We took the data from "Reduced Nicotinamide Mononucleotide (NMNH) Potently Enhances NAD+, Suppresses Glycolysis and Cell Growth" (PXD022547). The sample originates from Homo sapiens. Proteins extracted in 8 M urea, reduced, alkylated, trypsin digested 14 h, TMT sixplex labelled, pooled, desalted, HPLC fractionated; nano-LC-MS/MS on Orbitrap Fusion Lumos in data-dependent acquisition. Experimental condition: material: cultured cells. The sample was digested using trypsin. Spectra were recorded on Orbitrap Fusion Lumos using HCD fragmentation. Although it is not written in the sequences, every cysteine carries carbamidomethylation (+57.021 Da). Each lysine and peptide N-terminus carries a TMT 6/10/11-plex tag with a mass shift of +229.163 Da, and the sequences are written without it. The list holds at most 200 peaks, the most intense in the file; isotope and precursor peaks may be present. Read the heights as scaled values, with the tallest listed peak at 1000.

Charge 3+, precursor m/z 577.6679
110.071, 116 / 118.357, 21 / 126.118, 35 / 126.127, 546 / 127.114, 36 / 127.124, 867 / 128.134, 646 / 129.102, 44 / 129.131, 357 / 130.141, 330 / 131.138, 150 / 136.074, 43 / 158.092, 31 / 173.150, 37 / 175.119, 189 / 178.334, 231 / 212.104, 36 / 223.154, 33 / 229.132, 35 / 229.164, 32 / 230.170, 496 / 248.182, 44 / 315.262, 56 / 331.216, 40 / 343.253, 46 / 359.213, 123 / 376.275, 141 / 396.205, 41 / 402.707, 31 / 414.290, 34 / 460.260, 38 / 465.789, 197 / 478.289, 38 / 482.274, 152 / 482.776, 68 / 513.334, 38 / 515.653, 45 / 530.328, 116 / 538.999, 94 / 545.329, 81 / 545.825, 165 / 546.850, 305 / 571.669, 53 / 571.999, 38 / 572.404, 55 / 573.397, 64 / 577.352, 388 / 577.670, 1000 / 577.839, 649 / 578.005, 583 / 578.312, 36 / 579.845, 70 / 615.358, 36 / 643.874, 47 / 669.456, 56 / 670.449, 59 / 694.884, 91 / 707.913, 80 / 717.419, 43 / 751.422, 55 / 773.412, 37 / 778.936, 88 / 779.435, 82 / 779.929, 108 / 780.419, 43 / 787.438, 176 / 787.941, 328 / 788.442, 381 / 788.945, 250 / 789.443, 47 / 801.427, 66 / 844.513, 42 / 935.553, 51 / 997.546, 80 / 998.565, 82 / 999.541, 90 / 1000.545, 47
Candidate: LANSADKQQAAR
Confidence: high, 99%
Competing matches: -
Molecular formula: C67[13C]8H129N21[15N]2O23
Calculated monoisotopic mass: 1729.9841 Da
Explained intensity: 52%
Observed mass: 1729.982 Da
Fragment annotation:
  175.119 y1
  465.789 y6++
  343.253 b1
  414.290 b2
  615.358 b4
  801.427 b6
  579.845 b7++
  643.874 b8++
  778.936 b11++
  158.092 y1-NH3
  229.132 y2-NH3
  315.262 a1
  571.669 p-H2O+++
  577.670 p+++
  230.170 tag ion
  126.118 tag reporter
  126.127 tag reporter
  127.124 tag reporter
  128.134 tag reporter
  129.131 tag reporter
  130.141 tag reporter
  131.138 tag reporter
  571.999 p-H2O+++ 13C
  578.005 p+++ 13C
  779.435 b11++ 13C